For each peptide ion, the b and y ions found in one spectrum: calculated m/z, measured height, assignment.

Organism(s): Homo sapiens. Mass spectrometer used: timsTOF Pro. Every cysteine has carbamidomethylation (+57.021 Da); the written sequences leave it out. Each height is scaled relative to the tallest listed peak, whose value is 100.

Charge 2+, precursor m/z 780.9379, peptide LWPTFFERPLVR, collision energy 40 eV
397.223 | 100 [b3]; 387.271 | 98 [y3]; 484.324 | 92 [y4]; 921.451 | 92 [b7]; 300.171 | 66 [b2]; 274.187 | 57 [y2]; 916.536 | 57 [y7]; 640.425 | 53 [y5]
1261.705 | 42 [y10]; 1174.604 | 32 [b9]; 498.271 | 24 [b4]; 1386.757 | 23 [b11]; 1063.605 | 11 [y8]; 1077.552 | 11 [b8]

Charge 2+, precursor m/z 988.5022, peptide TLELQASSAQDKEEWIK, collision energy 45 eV
344.182 | 100 [b3]; 446.276 | 80 [y3]; 575.319 | 48 [y4]; 585.324 | 43 [b5]; 704.361 | 43 [y5]; 832.456 | 31 [y6]; 1233.611 | 23 [y10]; 457.266 | 10 [b4]

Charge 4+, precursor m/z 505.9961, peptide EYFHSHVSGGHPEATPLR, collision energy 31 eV
783.436 | 100 [y7]; 279.174 | 60 [y5^2+]; 551.241 | 50 [b10^2+]; 193.132 | 49 [y3^2+]; 686.383 | 46 [y6]; 557.341 | 44 [y5]; 486.303 | 43 [y4]; 577.241 | 40 [b4]
679.352 | 37 [y13^2+]; 561.289 | 37 [y11^2+]; 288.203 | 36 [y2]; 722.868 | 30 [y14^2+]; 1034.538 | 30 [y10]; 791.398 | 28 [y15^2+]; 385.256 | 26 [y3]; 610.823 | 25 [y12^2+]
392.222 | 23 [y7^2+]; 1121.570 | 14 [y11]; 801.331 | 6 [b6]

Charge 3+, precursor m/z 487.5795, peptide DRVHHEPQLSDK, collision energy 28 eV
462.256 | 100 [y4]; 508.263 | 94 [b4]; 500.241 | 72 [b8^2+]; 774.364 | 58 [b6]; 436.212 | 55 [b7^2+]; 645.322 | 54 [b5]; 344.187 | 51 [y6^2+]; 600.299 | 48 [b10^2+]
262.140 | 47 [y2]; 349.172 | 45 [y3]; 545.767 | 44 [y9^2+]; 556.783 | 44 [b9^2+]; 590.314 | 42 [y5]; 371.204 | 41 [b3]; 387.686 | 39 [b6^2+]; 687.367 | 33 [y6]
1090.528 | 29 [y9]; 272.135 | 25 [b2]; 816.410 | 12 [y7]

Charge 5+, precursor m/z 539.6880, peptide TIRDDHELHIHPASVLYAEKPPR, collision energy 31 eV
697.399 | 100 [y6]; 349.203 | 72 [y6^2+]; 497.319 | 66 [y4]; 980.480 | 62 [b8]; 559.273 | 59 [b9^2+]; 867.396 | 56 [b7]; 369.224 | 50 [y3]; 738.353 | 45 [b6]
601.294 | 44 [b5]; 684.344 | 42 [b11^2+]; 626.362 | 41 [y5]; 272.172 | 35 [y2]; 486.267 | 33 [b4]; 1230.623 | 31 [b10]; 973.547 | 28 [y8]; 615.815 | 22 [b10^2+]
917.982 | 22 [b16^2+]; 249.163 | 12 [y4^2+]; 860.462 | 8 [y7]; 1117.538 | 8 [b9]

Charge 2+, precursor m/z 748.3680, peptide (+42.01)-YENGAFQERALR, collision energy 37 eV
990.548 | 100 [y8]; 359.240 | 71 [y3]; 1047.569 | 71 [y9]; 506.188 | 67 [b4]; 919.511 | 67 [y7]; 577.225 | 57 [b5]; 449.167 | 32 [b3]

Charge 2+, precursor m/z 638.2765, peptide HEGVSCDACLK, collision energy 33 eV
267.109 | 100 [b2]; 853.354 | 99 [y7]; 260.197 | 76 [y2]; 423.199 | 51 [b4]; 1009.444 | 50 [y9]; 670.261 | 48 [b6]; 1138.487 | 48 [y10]; 324.130 | 47 [b3]
491.265 | 46 [y4]; 1129.440 | 44 [b10]; 420.228 | 39 [y3]; 1016.356 | 38 [b9]; 766.322 | 34 [y6]; 785.288 | 28 [b7]; 606.292 | 24 [y5]; 952.423 | 23 [y8]
510.231 | 21 [b5]; 856.325 | 19 [b8]

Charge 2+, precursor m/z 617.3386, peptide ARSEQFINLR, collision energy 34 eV
228.146 | 100 [b2]; 790.457 | 72 [y6]; 444.220 | 68 [b4]; 946.474 | 68 [b8]; 662.398 | 65 [y5]; 719.347 | 62 [b6]; 919.500 | 57 [y7]; 315.178 | 49 [b3]
402.246 | 39 [y3]; 1006.532 | 37 [y8]; 572.279 | 33 [b5]; 515.330 | 25 [y4]; 832.431 | 25 [b7]